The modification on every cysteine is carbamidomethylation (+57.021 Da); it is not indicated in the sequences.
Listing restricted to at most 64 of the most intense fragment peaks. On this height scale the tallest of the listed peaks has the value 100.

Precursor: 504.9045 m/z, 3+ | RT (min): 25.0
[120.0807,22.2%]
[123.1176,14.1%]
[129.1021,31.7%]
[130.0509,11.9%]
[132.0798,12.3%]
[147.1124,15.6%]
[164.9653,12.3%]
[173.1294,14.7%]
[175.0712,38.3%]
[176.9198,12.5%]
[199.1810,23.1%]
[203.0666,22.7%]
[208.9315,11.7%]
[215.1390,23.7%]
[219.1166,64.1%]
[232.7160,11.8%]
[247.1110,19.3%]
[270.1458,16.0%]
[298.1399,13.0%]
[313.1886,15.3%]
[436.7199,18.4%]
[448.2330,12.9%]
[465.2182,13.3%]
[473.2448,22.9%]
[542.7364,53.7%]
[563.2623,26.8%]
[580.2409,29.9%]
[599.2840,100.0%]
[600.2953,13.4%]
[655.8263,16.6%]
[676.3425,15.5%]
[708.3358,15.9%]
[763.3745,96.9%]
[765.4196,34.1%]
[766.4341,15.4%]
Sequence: DSIINDFKN[Deamidated]GTCK - 0.98
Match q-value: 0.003
Order not fixed by the main ion series: D1-S2, N5-F7, G10-C12
Peaks accounted for: 120.0807 [imm. F]; 129.1021 [y1-18]; 147.1124 [y1]; 175.0712 [a2]; 203.0666 [b2]; 298.1399 [b3-18]; 465.2182 [y4]; 542.7364 [y9^2]; 580.2409 [y5]; 599.2840 [y10^2]; 655.8263 [y11^2]; 708.3358 [y6]

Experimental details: Taxon: Homo sapiens. The sample: material: cell lysate affinity pull-down. The peptides come from proteins digested with trypsin. Acquisition: HCD on Q Exactive Plus.